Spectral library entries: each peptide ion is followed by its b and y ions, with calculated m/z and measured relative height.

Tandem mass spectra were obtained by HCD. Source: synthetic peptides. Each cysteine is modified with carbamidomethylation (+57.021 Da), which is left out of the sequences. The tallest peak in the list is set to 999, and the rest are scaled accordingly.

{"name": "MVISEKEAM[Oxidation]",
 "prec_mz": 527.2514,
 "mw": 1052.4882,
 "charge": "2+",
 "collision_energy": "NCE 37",
 "peaks": [[166.053, 254, "y1"], [231.116, 999, "b2"], [237.090, 145, "y2"], [344.200, 29, "b3"], [366.133, 51, "y3"], [431.232, 29, "b4"], [494.228, 458, "y4"], [623.271, 229, "y5"], [710.303, 889, "y6"], [817.412, 12, "b7"], [823.387, 497, "y7"], [922.455, 58, "y8"]]}

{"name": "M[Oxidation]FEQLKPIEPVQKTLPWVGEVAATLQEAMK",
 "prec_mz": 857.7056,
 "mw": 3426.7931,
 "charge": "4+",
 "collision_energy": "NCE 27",
 "peaks": [[147.113, 187, "y1"], [278.153, 159, "y2"], [478.233, 106, "y4"], [481.752, 68, "y9 2+"], [502.268, 62, "b8 2+"], [552.212, 63, "b4"], [566.789, 109, "b9 2+"], [606.292, 294, "y5"], [615.315, 148, "b10 2+"], [632.682, 66, "b16 3+"], [664.850, 91, "b11 2+"], [665.296, 236, "b5"], [694.708, 63, "b17 3+"], [719.376, 381, "y6"], [727.731, 147, "b18 3+"], [728.879, 74, "b12 2+"], [746.738, 152, "b19 3+"], [789.752, 512, "b20 3+"], [793.391, 87, "b6"], [815.419, 72, "y15 2+"], [820.423, 812, "y7"], [822.775, 211, "b21 3+"], [843.450, 178, "b14 2+"], [846.454, 103, "b22 3+"], [846.793, 126, "y23 3+"], [891.460, 999, "y8"], [899.992, 285, "b15 2+"], [903.816, 101, "b24 3+"], [962.498, 894, "y9"], [1003.528, 213, "b8"], [1041.558, 326, "b17 2+"], [1061.566, 352, "y10"], [1091.093, 349, "b18 2+"], [1094.570, 57, "b29 3+"], [1119.603, 97, "b19 2+"], [1132.571, 365, "b9"], [1148.622, 86, "y21 2+"], [1184.125, 703, "b20 2+"], [1190.609, 86, "y11"], [1229.623, 72, "b10"], [1233.659, 79, "b21 2+"], [1247.630, 239, "y12"], [1328.692, 87, "b11"], [1346.698, 113, "y13"]]}

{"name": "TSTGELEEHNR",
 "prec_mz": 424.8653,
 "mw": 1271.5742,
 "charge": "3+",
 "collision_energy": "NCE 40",
 "peaks": [[175.119, 434, "y1"], [189.087, 322, "b2"], [213.614, 150, "y3 2+"], [278.135, 63, "y4 2+"], [289.162, 445, "y2"], [342.657, 78, "y5 2+"], [347.156, 52, "b4"], [399.199, 249, "y6 2+"], [426.221, 820, "y3"], [463.720, 24, "y7 2+"], [492.231, 87, "y8 2+"], [542.755, 43, "y9 2+"], [555.263, 772, "y4"], [684.306, 999, "y5"], [797.390, 582, "y6"], [926.433, 118, "y7"], [983.454, 253, "y8"]]}

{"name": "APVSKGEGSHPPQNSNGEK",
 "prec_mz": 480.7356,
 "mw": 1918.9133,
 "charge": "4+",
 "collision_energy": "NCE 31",
 "peaks": [[147.113, 118, "y1"], [169.097, 123, "b2"], [437.207, 97, "y8 2+"], [485.733, 999, "y9 2+"], [522.582, 206, "y15 3+"], [551.592, 340, "y16 3+"], [584.615, 906, "y17 3+"], [616.966, 670, "y18 3+"], [626.289, 97, "y12 2+"], [648.295, 121, "y6"], [719.321, 466, "y14 2+"], [783.369, 123, "y15 2+"], [826.885, 184, "y16 2+"], [873.406, 136, "y8"], [970.459, 117, "y9"]]}